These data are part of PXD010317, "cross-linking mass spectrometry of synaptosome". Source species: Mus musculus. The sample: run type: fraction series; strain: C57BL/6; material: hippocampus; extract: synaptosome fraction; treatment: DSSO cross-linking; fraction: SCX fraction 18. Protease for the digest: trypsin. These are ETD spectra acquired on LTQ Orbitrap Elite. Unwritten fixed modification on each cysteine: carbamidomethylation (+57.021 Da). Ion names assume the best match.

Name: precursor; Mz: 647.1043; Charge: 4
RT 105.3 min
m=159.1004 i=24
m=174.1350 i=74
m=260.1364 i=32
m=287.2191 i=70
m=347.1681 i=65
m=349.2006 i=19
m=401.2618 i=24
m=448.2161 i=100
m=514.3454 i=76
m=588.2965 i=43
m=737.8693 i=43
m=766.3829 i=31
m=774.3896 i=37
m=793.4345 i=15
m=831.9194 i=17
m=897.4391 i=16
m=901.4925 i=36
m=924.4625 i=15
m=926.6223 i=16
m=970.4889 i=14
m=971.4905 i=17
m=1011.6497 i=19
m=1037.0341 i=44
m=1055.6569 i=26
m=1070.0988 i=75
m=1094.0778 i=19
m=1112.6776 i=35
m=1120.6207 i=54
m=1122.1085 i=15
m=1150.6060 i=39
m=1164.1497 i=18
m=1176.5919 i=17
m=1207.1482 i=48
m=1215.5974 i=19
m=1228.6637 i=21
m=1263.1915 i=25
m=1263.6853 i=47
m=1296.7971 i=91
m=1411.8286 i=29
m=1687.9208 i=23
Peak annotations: {"174.14": "c1", "260.14": "z2", "287.22": "c2", "347.17": "z3", "401.26": "c3", "448.22": "z4", "514.35": "c4", "588.30": "z10^2+", "737.87": "z13^2+", "766.38": "z14^2+", "901.49": "z8+1", "926.62": "c8", "1037.03": "z19^2+", "1055.66": "c9", "1070.10": "c19^2+", "1112.68": "c10", "1120.62": "c20^2+", "1150.61": "z21^2+", "1164.15": "c21^2+", "1176.59": "z10+1", "1207.15": "z22^2+", "1228.66": "c22^2+", "1296.80": "c12", "1411.83": "c13"}
Possible identities: {"RLNIIIVSEGAIDM[Oxidation]QNKPITSEK": "99%"}
Monoisotopic mass: 2584.3894 Da | Precursor mass error: -0.5 ppm | Share of listed intensity explained: 76% | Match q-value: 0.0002 | From protein: ATP-dependent 6-phosphofructokinase, platelet type (Pfkp, Q9WUA3) | Protein positions: 264-286 | Organism: Mus musculus | Order not fixed by the main ion series: I5-S8, A11-I12, M14-I19